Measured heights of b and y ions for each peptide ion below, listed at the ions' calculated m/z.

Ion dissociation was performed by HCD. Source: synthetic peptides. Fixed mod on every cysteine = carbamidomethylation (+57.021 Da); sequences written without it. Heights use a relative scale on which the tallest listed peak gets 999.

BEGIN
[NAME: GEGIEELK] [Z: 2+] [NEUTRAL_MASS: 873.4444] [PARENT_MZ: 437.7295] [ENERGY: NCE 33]
m/z,Relative intensity,Ion
147.113,343,y1
187.071,488,b2
244.093,117,b3
260.197,372,y2
389.239,163,y3
518.282,403,y4
631.366,174,y5
688.388,999,y6
END

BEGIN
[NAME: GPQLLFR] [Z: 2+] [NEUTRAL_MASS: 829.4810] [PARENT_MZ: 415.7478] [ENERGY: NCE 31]
m/z,Relative intensity,Ion
155.081,331,b2
175.119,230,y1
283.140,164,b3
322.187,293,y2
387.237,361,y6(2+)
396.224,78,b4
435.271,653,y3
548.355,999,y4
676.414,774,y5
END

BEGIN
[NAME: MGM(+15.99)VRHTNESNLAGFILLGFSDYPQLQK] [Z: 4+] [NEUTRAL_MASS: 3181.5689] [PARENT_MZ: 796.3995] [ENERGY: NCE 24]
m/z,Relative intensity,Ion
147.113,234,y1
275.171,160,y2
307.187,71,y5(2+)
388.255,98,y3
554.589,167,b15(3+)
563.282,158,y9(2+)
591.793,65,y10(2+)
592.284,324,b16(3+)
613.367,589,y5
629.978,281,b17(3+)
648.335,280,y11(2+)
667.673,154,b18(3+)
686.680,176,b19(3+)
693.816,51,b12(2+)
704.877,143,y12(2+)
729.335,124,b13(2+)
757.846,335,b14(2+)
764.714,80,b21(3+)
776.430,257,y6
831.380,886,b15(2+)
887.922,999,b16(2+)
891.457,343,y7
944.464,899,b17(2+)
978.489,396,y8
1001.006,170,b18(2+)
1029.517,231,b19(2+)
1125.557,233,y9
1182.579,569,y10
1204.080,101,b22(2+)
1295.663,154,y11
1296.658,94,y23(2+)
1497.761,112,y26(2+)
END

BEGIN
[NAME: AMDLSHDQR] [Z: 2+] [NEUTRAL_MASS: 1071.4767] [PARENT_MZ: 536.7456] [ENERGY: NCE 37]
m/z,Relative intensity,Ion
175.119,121,y1
203.085,215,b2
278.135,111,y4(2+)
303.178,999,y2
318.112,415,b3
321.651,117,y5(2+)
378.193,87,y6(2+)
418.204,125,y3
431.196,6,b4
435.707,87,y7(2+)
501.227,70,y8(2+)
518.228,10,b5
555.263,223,y4
642.295,576,y5
655.287,8,b6
755.379,267,y6
770.314,42,b7
870.406,482,y7
1001.447,25,y8
END

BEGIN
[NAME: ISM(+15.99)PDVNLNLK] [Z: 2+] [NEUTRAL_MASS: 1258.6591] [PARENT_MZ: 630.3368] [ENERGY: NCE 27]
m/z,Relative intensity,Ion
147.113,22,y1
201.123,37,b2
260.197,19,y2
348.159,74,b3
374.240,39,y3
445.212,1,b4
456.761,115,y8(2+)
487.324,24,y4
530.279,296,y9(2+)
560.238,3,b5
573.795,48,y10(2+)
601.367,55,y5
659.307,6,b6
700.435,53,y6
773.350,4,b7
815.462,35,y7
886.434,4,b8
912.515,999,y8
1000.477,4,b9
1059.550,34,y9
1113.561,3,b10
1146.582,32,y10
END

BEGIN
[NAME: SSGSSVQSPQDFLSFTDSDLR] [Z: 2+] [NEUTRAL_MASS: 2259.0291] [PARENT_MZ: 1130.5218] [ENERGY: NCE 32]
m/z,Relative intensity,Ion
175.119,81,y1
232.093,35,b3
288.203,584,y2
319.125,45,b4
403.230,30,y3
406.157,64,b5
490.262,276,y4
605.289,62,y5
706.337,129,y6
720.316,69,b8
770.868,62,y13(2+)
853.405,140,y7
940.437,368,y8
1053.521,146,y9
1200.589,220,y10
1315.616,142,y11
1443.675,54,y12
1540.728,999,y13
END

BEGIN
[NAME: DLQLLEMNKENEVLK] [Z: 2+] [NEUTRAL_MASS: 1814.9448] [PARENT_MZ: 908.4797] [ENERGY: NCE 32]
m/z,Relative intensity,Ion
147.113,215,y1
229.118,328,b2
260.197,343,y2
357.177,999,b3
359.265,121,y3
470.261,556,b4
488.308,38,y4
583.345,160,b5
602.351,106,y5
617.311,51,y10(2+)
664.829,39,b11(2+)
673.853,92,y11(2+)
712.388,144,b6
729.351,111,b12(2+)
730.395,181,y12(2+)
731.393,123,y6
794.424,148,y13(2+)
843.428,40,b7
850.966,77,y14(2+)
859.488,110,y7
957.471,20,b8
973.531,226,y8
1104.572,301,y9
1214.609,66,b10
1233.614,609,y10
1328.651,68,b11
1346.698,446,y11
1457.694,119,b12
1459.782,236,y12
1556.762,49,b13
1587.841,26,y13
1669.847,35,b14
END

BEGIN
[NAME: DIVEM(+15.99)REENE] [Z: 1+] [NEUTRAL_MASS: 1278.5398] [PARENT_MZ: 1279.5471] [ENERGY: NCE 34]
m/z,Relative intensity,Ion
229.118,894,b2
328.187,539,b3
457.229,624,b4
676.290,797,y5
760.366,212,b6
823.325,999,y6
889.408,162,b7
1018.451,235,b8
1132.494,232,b9
1164.520,678,y9
END

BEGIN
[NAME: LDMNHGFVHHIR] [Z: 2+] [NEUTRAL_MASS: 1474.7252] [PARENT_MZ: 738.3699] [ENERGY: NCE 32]
m/z,Relative intensity,Ion
175.119,270,y1
229.118,120,b2
288.203,141,y2
360.159,37,b3
425.262,320,y3
433.243,40,y7(2+)
474.202,37,b4
501.773,449,y8(2+)
558.794,157,y9(2+)
562.321,399,y4
594.772,39,b10(2+)
611.261,117,b5
624.314,378,y10(2+)
661.389,258,y5
668.282,107,b6
681.828,159,y11(2+)
808.458,242,y6
815.350,115,b7
865.479,999,y7
914.419,106,b8
1002.538,271,y8
1051.478,95,b9
1116.581,102,y9
1188.537,64,b10
1247.621,32,y10
1301.621,33,b11
1362.648,13,y11
END